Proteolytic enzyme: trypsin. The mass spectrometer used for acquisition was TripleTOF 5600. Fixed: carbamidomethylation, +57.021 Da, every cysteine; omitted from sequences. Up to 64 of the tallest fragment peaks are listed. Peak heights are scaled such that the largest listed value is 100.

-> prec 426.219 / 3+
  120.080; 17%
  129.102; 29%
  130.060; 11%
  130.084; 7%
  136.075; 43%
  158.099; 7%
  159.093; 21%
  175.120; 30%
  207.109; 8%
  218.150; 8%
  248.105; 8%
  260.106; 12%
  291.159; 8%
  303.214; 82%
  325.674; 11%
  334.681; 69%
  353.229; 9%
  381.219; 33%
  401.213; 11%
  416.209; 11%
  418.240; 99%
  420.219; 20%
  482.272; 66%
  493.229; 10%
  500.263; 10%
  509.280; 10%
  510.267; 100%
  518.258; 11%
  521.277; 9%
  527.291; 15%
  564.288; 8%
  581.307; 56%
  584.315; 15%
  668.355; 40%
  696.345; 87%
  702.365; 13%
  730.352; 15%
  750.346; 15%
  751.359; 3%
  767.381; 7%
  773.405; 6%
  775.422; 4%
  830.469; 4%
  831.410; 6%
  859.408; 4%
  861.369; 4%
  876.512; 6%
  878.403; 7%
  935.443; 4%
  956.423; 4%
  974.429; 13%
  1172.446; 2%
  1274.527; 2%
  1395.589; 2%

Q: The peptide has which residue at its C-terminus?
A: R (arginine).

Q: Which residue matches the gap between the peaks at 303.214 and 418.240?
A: The gap is 115.026, which matches aspartate (D), residue mass 115.027.

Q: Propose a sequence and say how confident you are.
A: (pyro)-QIREWYDKR
Est. probability: 99%

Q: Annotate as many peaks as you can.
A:
  175.12 y1
  303.21 y2
  418.24 y3
  581.31 y4
  291.16 y4(2+)
  767.38 y5
  381.22 b3
  510.27 b4
  696.35 b5
  859.41 b6
  974.43 b7
  401.21 y3-17
  750.35 y5-17
  878.40 y6-18
  518.26 y7-17(2+)
  207.11 b2-18
  956.42 b7-18
  353.23 a3
  482.27 a4
  668.36 a5
  831.41 a6
  420.22 precursor-18(3+)
  136.08 immonium Y
  159.09 immonium W

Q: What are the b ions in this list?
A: b3, b4, b5, b6 and b7.

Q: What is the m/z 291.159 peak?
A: m/z 291.159 is assigned as y4(2+), that is, the last 4 residues (YDKR), charge 2+.